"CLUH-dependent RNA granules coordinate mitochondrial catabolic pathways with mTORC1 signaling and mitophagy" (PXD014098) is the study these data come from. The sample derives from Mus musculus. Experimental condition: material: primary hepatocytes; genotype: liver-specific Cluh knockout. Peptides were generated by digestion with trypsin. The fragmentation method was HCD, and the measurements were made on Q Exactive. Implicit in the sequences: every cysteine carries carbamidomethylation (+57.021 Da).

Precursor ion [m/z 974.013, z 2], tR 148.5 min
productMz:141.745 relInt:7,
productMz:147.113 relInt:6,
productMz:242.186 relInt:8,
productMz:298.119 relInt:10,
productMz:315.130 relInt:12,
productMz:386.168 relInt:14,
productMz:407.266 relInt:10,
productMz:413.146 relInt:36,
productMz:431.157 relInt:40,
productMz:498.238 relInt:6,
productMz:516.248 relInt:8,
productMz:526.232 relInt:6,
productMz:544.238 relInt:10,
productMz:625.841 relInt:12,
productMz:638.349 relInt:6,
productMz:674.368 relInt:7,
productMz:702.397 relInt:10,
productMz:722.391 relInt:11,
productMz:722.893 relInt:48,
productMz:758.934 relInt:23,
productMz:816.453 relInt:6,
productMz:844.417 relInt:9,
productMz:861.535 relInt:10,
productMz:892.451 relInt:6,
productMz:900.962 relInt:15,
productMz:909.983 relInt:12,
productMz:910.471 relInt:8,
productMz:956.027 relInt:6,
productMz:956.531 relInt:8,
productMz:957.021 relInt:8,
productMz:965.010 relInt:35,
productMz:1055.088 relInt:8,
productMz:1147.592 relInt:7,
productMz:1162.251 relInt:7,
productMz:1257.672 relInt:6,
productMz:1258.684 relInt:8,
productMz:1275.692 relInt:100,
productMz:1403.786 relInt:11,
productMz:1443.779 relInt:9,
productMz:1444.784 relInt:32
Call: EWDLKPMADRAQVFLK - confident
Explained intensity: 63% | Source protein: Delta-1-pyrroline-5-carboxylate dehydrogenase, mitochondrial (Aldh4a1, Q8CHT0) | Position in protein: 114-129 | Observed mass: 1946.011 Da
Labelled peaks: y1 147.113, y2-18 242.186, b2-18 298.119, y3 407.266, b3-18 413.146, b3 431.157, a4 516.248, b4-18 526.232, b4 544.238, y11(2+) 638.349, y12(2+) 702.397, y13(2+) 758.934, y14(2+) 816.453, b14(2+) 844.417, y7 861.535, b15-17(2+) 892.451, b15(2+) 900.962, prec-18(2+) 965.010, y11-18 1257.672, y11-18+i 1258.684, y11 1275.692, y12 1403.786